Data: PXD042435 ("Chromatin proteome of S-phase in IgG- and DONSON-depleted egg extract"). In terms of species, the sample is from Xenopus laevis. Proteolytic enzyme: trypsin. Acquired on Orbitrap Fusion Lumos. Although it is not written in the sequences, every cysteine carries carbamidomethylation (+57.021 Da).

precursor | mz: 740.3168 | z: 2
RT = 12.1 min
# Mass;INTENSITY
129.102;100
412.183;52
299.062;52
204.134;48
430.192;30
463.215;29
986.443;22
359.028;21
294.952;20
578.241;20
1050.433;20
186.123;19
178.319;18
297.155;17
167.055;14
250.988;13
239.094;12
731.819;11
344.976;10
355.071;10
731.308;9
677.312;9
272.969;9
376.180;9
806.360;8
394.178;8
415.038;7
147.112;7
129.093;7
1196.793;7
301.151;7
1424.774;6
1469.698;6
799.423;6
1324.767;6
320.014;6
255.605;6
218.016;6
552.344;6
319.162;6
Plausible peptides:
1) EGKDPM(+15.99)EVDSGDGK - secure
Theoretical neutral mass: 1478.6195 Da; Mass error: -0.3 ppm; Explained intensity: 61%; Bond coverage: 9 of 13
Annotated peaks:
y1-H2O	129.102
y1	147.112
y2-H2O	186.123
y2	204.134
b3-H2O	297.155
y3-H2O	301.151
y3	319.162
y4	376.180
b4-H2O	412.183
b4	430.192
y5	463.215
y6	578.241
y7	677.312
p-H2O++	731.308
y8	806.360
y10-CH4SO	986.443
y10	1050.433